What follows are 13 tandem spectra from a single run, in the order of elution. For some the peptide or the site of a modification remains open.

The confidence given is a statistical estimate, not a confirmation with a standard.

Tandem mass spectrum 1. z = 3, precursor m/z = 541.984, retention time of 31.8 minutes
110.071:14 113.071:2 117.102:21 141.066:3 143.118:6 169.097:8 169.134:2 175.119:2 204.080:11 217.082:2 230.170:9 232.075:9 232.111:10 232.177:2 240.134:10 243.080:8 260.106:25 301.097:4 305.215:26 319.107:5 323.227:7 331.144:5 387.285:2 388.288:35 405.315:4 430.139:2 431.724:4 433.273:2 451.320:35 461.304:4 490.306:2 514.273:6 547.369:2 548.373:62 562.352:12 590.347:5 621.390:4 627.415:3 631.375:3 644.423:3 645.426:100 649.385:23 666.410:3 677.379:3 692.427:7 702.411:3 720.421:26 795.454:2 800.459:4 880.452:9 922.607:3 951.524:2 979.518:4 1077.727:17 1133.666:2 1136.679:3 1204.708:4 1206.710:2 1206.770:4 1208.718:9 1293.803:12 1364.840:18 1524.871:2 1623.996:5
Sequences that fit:
#1 VC(cam)ASEK(tmtpro)PPK(tmtpro) | 99%
Modified residues: carbamidomethylation on C2, a TMTpro tag on K6 and a TMTpro tag on K9; Calculated mass: 1622.9311 Da; Cleavages seen: 8 of 8; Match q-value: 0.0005; Species: Rattus norvegicus
Fragment matches: 451.320 y1 +K(tmtpro); 548.373 y2 +P; 645.426 y3 +P; 1077.727 y4 +K(tmtpro); 1206.770 y5 +E; 1293.803 y6 +S; 1364.840 y7 +A; 1524.871 y8 +C(cam); 260.106 b2 +VC(cam); 331.144 b3 +A; 979.518 b6 +SEK(tmtpro); 627.415 y3-H2O; 232.111 a2; 951.524 a6; 204.080 int C(cam)A-CO; 217.082 int SE; 232.075 int C(cam)A; 301.097 int C(cam)AS-H2O; 319.107 int C(cam)AS; 562.352 int EK(tmtpro); 631.375 int SEK(tmtpro)-H2O; 649.385 int SEK(tmtpro); 720.421 int ASEK(tmtpro); 305.215 whole tag

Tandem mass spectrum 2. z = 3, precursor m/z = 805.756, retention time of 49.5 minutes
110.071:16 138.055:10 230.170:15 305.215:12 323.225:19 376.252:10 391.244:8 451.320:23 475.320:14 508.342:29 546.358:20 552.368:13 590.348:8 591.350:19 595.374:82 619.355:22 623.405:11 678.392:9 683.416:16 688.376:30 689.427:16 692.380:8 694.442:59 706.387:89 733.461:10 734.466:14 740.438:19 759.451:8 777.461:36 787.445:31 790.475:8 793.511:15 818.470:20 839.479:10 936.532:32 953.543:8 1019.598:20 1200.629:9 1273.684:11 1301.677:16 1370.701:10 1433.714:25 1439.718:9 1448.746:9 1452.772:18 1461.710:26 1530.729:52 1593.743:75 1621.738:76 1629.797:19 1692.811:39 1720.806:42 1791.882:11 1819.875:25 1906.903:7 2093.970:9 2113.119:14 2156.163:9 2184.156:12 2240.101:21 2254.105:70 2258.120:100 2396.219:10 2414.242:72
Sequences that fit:
#1 (tmtpro)-LRDEPGGGGGTC(cam)C(cam)VVSGK(tmtpro) via the M+1 peak | 99%
Modified residues: a TMTpro tag on the N-terminus, carbamidomethylation on C12, carbamidomethylation on C13 and a TMTpro tag on K18; Calculated mass: 2413.2339 Da; Cleavages seen: 10 of 17; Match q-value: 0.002; Species: Rattus norvegicus
Fragment matches: 451.320 y1 +K(tmtpro); 508.342 y2 +G; 595.374 y3 +S; 694.442 y4 +V; 793.511 y5 +V; 953.543 y6 +C(cam); 689.427 b3 +(tmtpro)-LRD; 818.470 b4 +E; 1200.629 b10; 1301.677 b11 +T; 1461.710 b12 +C(cam); 1621.738 b13 +C(cam); 1720.806 b14 +V; 1819.875 b15 +V; 1906.903 b16 +S; 790.475 a4; 1273.684 a11; 1433.714 a12; 1593.743 a13; 1692.811 a14; 1791.882 a15; 2414.242 precursor; 305.215 whole tag

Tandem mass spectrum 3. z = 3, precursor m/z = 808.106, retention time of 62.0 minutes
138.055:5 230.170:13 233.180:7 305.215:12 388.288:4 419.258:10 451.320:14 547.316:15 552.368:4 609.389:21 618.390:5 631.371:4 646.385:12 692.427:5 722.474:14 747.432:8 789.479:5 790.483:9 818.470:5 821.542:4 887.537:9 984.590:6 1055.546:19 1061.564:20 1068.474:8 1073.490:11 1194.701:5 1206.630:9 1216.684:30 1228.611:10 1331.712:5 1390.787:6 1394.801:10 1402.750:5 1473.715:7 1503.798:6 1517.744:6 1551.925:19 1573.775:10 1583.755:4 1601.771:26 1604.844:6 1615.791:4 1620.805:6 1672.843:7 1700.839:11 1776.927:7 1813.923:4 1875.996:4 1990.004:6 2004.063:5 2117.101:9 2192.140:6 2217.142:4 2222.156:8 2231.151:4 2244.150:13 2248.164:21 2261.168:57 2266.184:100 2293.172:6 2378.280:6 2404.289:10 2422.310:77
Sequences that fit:
#1 (tmtpro)-NQVTATTADGSTQVIGTK(tmtpro) plus a sodium ion in place of a proton (+21.982 Da), site not determined | 90%
Species: Rattus norvegicus
Fragment matches: 451.320 y1 +K(tmtpro); 552.368 y2 +T; 609.389 y3 +G; 722.474 y4 +I; 821.542 y5 +V; 1194.701 y9; 1331.712 y10 +D(na); 1402.750 y11 +A; 1503.798 y12 +T; 1604.844 y13 +T; 1776.927 y15 +TA; 1875.996 y16 +V; 2004.063 y17 +Q; 419.258 b1 +(tmtpro)-N; 547.316 b2 +Q; 646.385 b3 +V; 747.432 b4 +T; 818.470 b5 +A; 1228.611 b9; 1473.715 b12 +GST; 1601.771 b13 +Q; 1700.839 b14 +V; 1813.923 b15 +I; 1583.755 b13-H2O; 618.390 a3; 1573.775 a13; 1672.843 a14; 2422.310 precursor; 305.215 whole tag

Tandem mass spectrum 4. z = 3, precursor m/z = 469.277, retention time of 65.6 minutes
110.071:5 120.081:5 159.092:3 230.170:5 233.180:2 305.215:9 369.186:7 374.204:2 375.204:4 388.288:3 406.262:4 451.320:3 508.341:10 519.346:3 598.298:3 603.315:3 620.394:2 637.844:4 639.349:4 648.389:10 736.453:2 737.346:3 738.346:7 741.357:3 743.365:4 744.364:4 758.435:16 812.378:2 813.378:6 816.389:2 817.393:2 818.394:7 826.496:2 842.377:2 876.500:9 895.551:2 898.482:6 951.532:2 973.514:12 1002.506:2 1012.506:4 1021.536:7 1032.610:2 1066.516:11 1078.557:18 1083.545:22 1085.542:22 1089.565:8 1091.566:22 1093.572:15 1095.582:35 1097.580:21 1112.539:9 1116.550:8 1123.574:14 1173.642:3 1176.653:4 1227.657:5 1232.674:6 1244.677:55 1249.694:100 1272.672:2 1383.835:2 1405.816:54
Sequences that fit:
#1 (tmtpro)-TIELDGK(tmtpro) + a sodium ion in place of a proton (+21.982 Da) (site open) | 40%
Fragment matches: 451.320 y1 +K(tmtpro); 508.341 y2 +G; 758.435 y4 +LD(na); 406.262 b1 +(tmtpro)-T; 519.346 b2 +I; 648.389 b3 +E; 898.482 b5 +LD(na); 620.394 a3; 1405.816 precursor; 305.215 whole tag

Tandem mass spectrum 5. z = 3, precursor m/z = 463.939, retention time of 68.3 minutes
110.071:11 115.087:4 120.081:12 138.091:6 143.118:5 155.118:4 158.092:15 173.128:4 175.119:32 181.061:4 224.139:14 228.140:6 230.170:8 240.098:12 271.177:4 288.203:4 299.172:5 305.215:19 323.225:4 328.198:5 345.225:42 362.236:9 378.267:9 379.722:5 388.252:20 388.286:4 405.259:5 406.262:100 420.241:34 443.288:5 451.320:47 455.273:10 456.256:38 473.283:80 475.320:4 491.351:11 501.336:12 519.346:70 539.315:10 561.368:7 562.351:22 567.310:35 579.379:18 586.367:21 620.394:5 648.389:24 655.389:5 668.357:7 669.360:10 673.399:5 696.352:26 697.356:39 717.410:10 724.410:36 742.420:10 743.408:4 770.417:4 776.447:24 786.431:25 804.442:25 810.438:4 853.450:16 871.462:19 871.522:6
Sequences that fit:
#1 (tmtpro)-TLES(-h2o)SIQGLR | 85%
Modified residues: a TMTpro tag on the N-terminus and dehydration on S4; Calculated mass: 1388.7948 Da; Cleavages seen: 9 of 9; Species: Rattus norvegicus
Fragment matches: 175.119 y1 +R; 288.203 y2 +L; 345.225 y3 +G; 473.283 y4 +Q; 586.367 y5 +I; 673.399 y6 +S; 742.420 y7 +S(-h2o); 871.462 y8 +E; 406.262 b1 +(tmtpro)-T; 519.346 b2 +L; 648.389 b3 +E; 717.410 b4 +S(-h2o); 804.442 b5 +S; 158.092 y1-NH3; 271.177 y2-NH3; 328.198 y3-NH3; 455.273 y4-H2O; 456.256 y4-NH3; 655.389 y6-H2O; 724.410 y7-H2O; 853.450 y8-H2O; 501.336 b2-H2O; 786.431 b5-H2O; 378.267 a1; 491.351 a2; 620.394 a3; 776.447 a5; 299.172 int IQG; 305.215 whole tag

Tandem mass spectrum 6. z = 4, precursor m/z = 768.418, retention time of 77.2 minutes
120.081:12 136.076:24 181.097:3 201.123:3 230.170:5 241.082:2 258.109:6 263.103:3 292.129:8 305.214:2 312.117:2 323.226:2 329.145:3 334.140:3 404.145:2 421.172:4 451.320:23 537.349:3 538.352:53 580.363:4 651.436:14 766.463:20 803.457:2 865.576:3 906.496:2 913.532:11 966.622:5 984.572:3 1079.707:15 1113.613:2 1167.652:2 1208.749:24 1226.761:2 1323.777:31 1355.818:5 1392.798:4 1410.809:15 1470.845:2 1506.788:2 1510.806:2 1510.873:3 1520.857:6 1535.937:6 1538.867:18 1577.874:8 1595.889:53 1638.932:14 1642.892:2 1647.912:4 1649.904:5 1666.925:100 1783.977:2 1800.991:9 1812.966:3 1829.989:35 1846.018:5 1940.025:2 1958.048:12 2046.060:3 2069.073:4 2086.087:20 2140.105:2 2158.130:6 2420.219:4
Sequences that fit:
#1 (tmtpro)-K(tmtpro)QTIEN(deam)SQGAYQEAFDISK(tmtpro) | 99%
Modified residues: a TMTpro tag on the N-terminus, a TMTpro tag on K1, deamidation on N6 and a TMTpro tag on K19; Calculated mass: 3069.6440 Da; Cleavages seen: 17 of 18; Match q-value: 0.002; Species: Rattus norvegicus
Fragment matches: 451.320 y1 +K(tmtpro); 538.352 y2 +S; 651.436 y3 +I; 766.463 y4 +D; 913.532 y5 +F; 984.572 y6 +A; 1113.613 y7 +E; 865.576 b2 +(tmtpro)-K(tmtpro)Q; 966.622 b3 +T; 1079.707 b4 +I; 1208.749 b5 +E; 1323.777 b6 +N(deam); 1410.809 b7 +S; 1538.867 b8 +Q; 1595.889 b9 +G; 1666.925 b10 +A; 1829.989 b11 +Y; 1958.048 b12 +Q; 2158.130 b14 +EA; 2420.219 b16 +FD; 1392.798 b7-H2O; 1520.857 b8-H2O; 1577.874 b9-H2O; 1649.904 b10-NH3; 1812.966 b11-NH3; 906.496 b11-H2O^2; 1940.025 b12-H2O; 2069.073 b13-H2O; 2140.105 b14-H2O; 1510.873 a8; 1638.932 a10; 201.123 int IS; 258.109 int QE; 263.103 int FD; 292.129 int YQ; 329.145 int QEA; 334.140 int AFD; 421.172 int YQE; 120.081 F immonium; 136.076 Y immonium; 305.214 whole tag

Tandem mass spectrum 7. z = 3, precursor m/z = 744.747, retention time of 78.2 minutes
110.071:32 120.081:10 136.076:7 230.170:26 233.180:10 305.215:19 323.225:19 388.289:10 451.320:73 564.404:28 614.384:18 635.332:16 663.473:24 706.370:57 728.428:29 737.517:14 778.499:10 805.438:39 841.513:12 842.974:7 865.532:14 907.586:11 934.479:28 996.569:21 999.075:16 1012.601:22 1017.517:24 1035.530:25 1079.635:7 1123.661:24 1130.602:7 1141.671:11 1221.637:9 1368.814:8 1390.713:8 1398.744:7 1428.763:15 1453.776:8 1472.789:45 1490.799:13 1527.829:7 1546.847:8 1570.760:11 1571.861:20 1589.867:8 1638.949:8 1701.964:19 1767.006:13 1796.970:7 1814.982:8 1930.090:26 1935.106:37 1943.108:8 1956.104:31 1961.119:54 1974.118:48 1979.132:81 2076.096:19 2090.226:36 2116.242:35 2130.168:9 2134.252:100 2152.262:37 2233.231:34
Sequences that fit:
#1 (tmtpro)-NSEAVETLNQLNYK(tmtpro) via the M+1 peak | 99%
Modified residues: a TMTpro tag on the N-terminus and a TMTpro tag on K14; Calculated mass: 2230.2091 Da; Cleavages seen: 9 of 13; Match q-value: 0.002; Species: Rattus norvegicus
Fragment matches: 451.320 y1 +K(tmtpro); 614.384 y2 +Y; 728.428 y3 +N; 841.513 y4 +L; 635.332 b3 +(tmtpro)-NSE; 706.370 b4 +A; 805.438 b5 +V; 934.479 b6 +E; 1035.530 b7 +T; 1390.713 b10 +LNQ; 1017.517 b7-H2O; 1130.602 b8-H2O; 136.076 Y immonium; 305.215 whole tag

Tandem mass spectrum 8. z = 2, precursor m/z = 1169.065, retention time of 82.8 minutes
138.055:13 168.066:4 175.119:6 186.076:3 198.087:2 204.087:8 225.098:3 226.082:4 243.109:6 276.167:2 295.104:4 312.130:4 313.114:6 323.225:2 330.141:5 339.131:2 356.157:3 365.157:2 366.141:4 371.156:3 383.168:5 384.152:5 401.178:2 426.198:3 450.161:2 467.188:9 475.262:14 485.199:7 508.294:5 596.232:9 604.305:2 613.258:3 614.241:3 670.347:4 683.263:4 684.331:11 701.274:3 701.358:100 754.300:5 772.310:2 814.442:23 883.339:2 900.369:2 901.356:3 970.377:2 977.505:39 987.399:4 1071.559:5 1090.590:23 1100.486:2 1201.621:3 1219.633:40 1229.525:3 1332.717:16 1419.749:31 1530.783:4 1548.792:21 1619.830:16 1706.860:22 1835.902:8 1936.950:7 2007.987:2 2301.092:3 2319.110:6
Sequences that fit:
#1 QNSATESAESIEIYIPEAQTR | 99%
Modified residues: none; Calculated mass: 2336.1132 Da; Cleavages seen: 18 of 20; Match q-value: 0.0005; Species: Rattus norvegicus
Fragment matches: 175.119 y1 +R; 276.167 y2 +T; 475.262 y4 +AQ; 604.305 y5 +E; 701.358 y6 +P; 814.442 y7 +I; 977.505 y8 +Y; 1090.590 y9 +I; 1219.633 y10 +E; 1332.717 y11 +I; 1419.749 y12 +S; 1548.792 y13 +E; 1619.830 y14 +A; 1706.860 y15 +S; 1835.902 y16 +E; 1936.950 y17 +T; 2007.987 y18 +A; 243.109 b2 +QN; 330.141 b3 +S; 401.178 b4 +A; 684.331 y6-NH3; 1201.621 y10-H2O; 1530.783 y13-H2O; 225.098 b2-H2O; 226.082 b2-NH3; 312.130 b3-H2O; 313.114 b3-NH3; 383.168 b4-H2O; 384.152 b4-NH3; 485.199 b5-NH3; 613.258 b6-H2O; 614.241 b6-NH3; 701.274 b7-NH3; 772.310 b8-NH3; 900.369 b9-H2O; 901.356 b9-NH3; 987.399 b10-H2O; 1100.486 b11-H2O; 1229.525 b12-H2O; 426.198 int PEAQ

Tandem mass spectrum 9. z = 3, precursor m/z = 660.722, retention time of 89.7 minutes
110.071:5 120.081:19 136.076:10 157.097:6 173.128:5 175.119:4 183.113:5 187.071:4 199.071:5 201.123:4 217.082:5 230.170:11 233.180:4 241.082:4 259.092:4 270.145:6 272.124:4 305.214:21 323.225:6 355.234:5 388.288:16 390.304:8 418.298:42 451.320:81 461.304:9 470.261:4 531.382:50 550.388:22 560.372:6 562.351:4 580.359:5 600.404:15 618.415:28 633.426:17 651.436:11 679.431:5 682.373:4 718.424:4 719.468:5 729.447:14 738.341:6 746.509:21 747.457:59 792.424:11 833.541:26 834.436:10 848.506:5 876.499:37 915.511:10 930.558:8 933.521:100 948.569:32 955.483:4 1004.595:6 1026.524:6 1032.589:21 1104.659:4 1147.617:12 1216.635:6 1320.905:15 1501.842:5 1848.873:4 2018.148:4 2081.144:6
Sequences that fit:
#1 (tmtpro)-LISEEGVDSLT(-h2o)VK(tmtpro) | 75%
#2 (tmtpro)-LISEEGVDS(-h2o)LTVK(tmtpro) | 15%
Species: Rattus norvegicus
Fragment matches, assuming the first: 451.320 y1 +K(tmtpro); 550.388 y2 +V; 633.426 y3 +T(-h2o); 746.509 y4 +L; 833.541 y5 +S; 948.569 y6 +D; 1104.659 y8 +GV; 418.298 b1 +(tmtpro)-L; 531.382 b2 +I; 618.415 b3 +S; 747.457 b4 +E; 876.499 b5 +E; 933.521 b6 +G; 1032.589 b7 +V; 1147.617 b8 +D; 930.558 y6-H2O; 600.404 b3-H2O; 729.447 b4-H2O; 915.511 b6-H2O; 1216.635 b9-H2O; 390.304 a1; 848.506 a5; 1004.595 a7; 157.097 int GV; 173.128 int IS-CO; 183.113 int T(-h2o)V; 187.071 int EG; 199.071 int SE-H2O; 201.123 int IS; 217.082 int SE; 241.082 int EE-H2O; 259.092 int EE; 272.124 int GVD; 305.214 whole tag

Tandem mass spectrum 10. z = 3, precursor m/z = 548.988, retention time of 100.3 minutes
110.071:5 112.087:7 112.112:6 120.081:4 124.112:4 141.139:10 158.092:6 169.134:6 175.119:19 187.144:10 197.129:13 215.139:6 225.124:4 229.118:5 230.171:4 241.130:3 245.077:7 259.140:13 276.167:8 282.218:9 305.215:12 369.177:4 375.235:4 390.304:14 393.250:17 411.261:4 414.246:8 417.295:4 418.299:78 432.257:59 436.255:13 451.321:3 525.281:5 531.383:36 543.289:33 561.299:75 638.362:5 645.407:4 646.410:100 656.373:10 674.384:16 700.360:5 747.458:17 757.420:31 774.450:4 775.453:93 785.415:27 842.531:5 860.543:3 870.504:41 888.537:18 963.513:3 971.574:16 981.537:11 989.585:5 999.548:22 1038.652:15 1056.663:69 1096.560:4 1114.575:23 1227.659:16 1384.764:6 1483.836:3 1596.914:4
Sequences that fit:
#1 (tmtpro)-LLDELTLE(-h2o)GVTR | 50%
#2 (tmtpro)-LLDELT(-h2o)LEGVTR | 35%
Species: Rattus norvegicus
Fragment matches, assuming the first: 175.119 y1 +R; 276.167 y2 +T; 375.235 y3 +V; 432.257 y4 +G; 543.289 y5 +E(-h2o); 656.373 y6 +L; 757.420 y7 +T; 870.504 y8 +L; 999.548 y9 +E; 1114.575 y10 +D; 1227.659 y11 +L; 418.299 b1 +(tmtpro)-L; 531.383 b2 +L; 646.410 b3 +D; 775.453 b4 +E; 888.537 b5 +L; 989.585 b6 +T; 158.092 y1-NH3; 259.140 y2-NH3; 414.246 y4-H2O; 525.281 y5-H2O; 638.362 y6-H2O; 981.537 y9-H2O; 1096.560 y10-H2O; 971.574 b6-H2O; 390.304 a1; 747.458 a4; 860.543 a5; 187.144 int LT-CO; 197.129 int LE(-h2o)-CO; 215.139 int LT; 225.124 int LE(-h2o); 229.118 int LD; 245.077 int DE; 369.177 int E(-h2o)GVT; 112.087 R-NH3 immonium; 305.215 whole tag

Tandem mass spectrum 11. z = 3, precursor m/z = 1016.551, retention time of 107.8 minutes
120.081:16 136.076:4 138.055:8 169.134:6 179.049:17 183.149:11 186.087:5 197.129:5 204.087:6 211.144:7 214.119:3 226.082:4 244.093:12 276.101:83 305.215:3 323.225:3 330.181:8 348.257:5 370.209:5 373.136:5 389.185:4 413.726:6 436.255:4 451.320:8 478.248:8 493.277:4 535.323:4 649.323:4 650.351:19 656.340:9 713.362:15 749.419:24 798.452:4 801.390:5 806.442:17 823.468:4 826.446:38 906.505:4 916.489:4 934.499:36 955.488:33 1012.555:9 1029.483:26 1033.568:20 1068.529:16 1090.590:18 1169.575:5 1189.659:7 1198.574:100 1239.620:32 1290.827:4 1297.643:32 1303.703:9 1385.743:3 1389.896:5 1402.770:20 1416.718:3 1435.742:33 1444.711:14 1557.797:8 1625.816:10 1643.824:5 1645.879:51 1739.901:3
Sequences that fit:
#1 (tmtpro)-MVDVGQVGVNVPIPVPLPMFSFTGSR | 99%
Modified residues: a TMTpro tag on the N-terminus; Calculated mass: 3046.6309 Da; Cleavages seen: 15 of 25; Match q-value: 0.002; Species: Rattus norvegicus
Fragment matches: 801.390 y7; 1029.483 y9 +PM; 1239.620 y11 +PL; 1435.742 y13 +PV; 1645.879 y15 +PI; 436.255 b1 +(tmtpro)-M; 535.323 b2 +V; 650.351 b3 +D; 749.419 b4 +V; 806.442 b5 +G; 934.499 b6 +Q; 1033.568 b7 +V; 1090.590 b8 +G; 1189.659 b9 +V; 1303.703 b10 +N; 1402.770 b11 +V; 916.489 b6-H2O; 1385.743 b11-NH3; 906.505 a6; 370.209 int VGVN; 120.081 F immonium; 305.215 whole tag

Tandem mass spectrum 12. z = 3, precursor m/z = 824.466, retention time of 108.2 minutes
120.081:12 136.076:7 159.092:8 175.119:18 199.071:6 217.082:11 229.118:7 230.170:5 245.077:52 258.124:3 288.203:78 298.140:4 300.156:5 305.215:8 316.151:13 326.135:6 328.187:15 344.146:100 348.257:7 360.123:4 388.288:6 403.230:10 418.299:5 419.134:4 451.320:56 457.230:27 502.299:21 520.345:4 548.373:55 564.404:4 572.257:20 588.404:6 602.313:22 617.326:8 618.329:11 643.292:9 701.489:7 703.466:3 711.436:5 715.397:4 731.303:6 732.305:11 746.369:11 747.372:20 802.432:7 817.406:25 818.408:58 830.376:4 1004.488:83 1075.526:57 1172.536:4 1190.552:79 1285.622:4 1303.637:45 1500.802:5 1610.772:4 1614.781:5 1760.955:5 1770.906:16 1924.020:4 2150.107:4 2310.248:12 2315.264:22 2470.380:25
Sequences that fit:
#1 (tmtpro)-LGLIPEEFFQFLYPK(tmtpro) + a sodium ion in place of a proton (+21.982 Da) (site open) | 90%
Species: Rattus norvegicus
Fragment matches: 451.320 y1 +K(tmtpro); 548.373 y2 +P; 711.436 y3 +Y; 1770.906 y11; 418.299 b1 +(tmtpro)-L; 588.404 b3 +GL; 701.489 b4 +I; 1500.802 b10; 1760.955 b12 +FL; 1924.020 b13 +Y; 120.081 F immonium; 136.076 Y immonium; 305.215 whole tag

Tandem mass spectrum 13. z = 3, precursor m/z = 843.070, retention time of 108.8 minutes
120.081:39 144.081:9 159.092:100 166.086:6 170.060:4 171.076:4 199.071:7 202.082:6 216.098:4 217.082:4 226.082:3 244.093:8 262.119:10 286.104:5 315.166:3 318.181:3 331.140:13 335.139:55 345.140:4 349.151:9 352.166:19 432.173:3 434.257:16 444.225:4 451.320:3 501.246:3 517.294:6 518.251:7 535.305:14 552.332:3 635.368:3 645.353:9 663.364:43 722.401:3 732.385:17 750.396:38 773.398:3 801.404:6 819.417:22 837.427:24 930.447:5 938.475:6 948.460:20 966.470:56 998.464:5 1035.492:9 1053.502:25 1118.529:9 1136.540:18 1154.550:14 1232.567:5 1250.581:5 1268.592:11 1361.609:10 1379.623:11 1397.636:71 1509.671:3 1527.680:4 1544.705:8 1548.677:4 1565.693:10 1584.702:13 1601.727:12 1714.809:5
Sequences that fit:
#1 (tmtpro)-ETQSSESTNEFGIFNSLWF | 99%
Modified residues: a TMTpro tag on the N-terminus; Calculated mass: 2526.1875 Da; Cleavages seen: 15 of 18; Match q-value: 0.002; Species: Rattus norvegicus
Fragment matches: 166.086 y1 +F; 352.166 y2 +W; 434.257 b1 +(tmtpro)-E; 535.305 b2 +T; 663.364 b3 +Q; 750.396 b4 +S; 837.427 b5 +S; 966.470 b6 +E; 1053.502 b7 +S; 1154.550 b8 +T; 1268.592 b9 +N; 1397.636 b10 +E; 1544.705 b11 +F; 1601.727 b12 +G; 1714.809 b13 +I; 517.294 b2-H2O; 645.353 b3-H2O; 732.385 b4-H2O; 819.417 b5-H2O; 948.460 b6-H2O; 1035.492 b7-H2O; 1136.540 b8-H2O; 1250.581 b9-H2O; 1379.623 b10-H2O; 1527.680 b11-NH3; 1584.702 b12-NH3; 635.368 a3; 722.401 a4; 938.475 a6; 199.071 int SE-H2O; 202.082 int NS; 216.098 int QS; 217.082 int SE; 226.082 int NE-H2O; 244.093 int NE; 262.119 int FN; 315.166 int NSL; 318.181 int FGI; 331.140 int FNS-H2O; 345.140 int TNE; 349.151 int FNS; 432.173 int QSSE; 501.246 int NSLW; 120.081 F immonium; 159.092 W immonium

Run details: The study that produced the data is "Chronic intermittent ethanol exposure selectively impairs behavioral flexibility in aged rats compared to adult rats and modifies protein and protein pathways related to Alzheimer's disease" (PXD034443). Sample organism: Rattus norvegicus. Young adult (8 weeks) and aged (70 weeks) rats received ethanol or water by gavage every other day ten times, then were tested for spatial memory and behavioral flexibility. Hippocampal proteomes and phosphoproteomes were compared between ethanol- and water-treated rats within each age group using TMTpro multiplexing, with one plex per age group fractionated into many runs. Conditions of this sample: material: hippocampus; time: young adult (8 weeks old at start); tmt mix: ethanol gavage and water gavage rats; fraction: 1. Peptides were produced with trypsin as the protease. The peptides were measured on Q Exactive HF.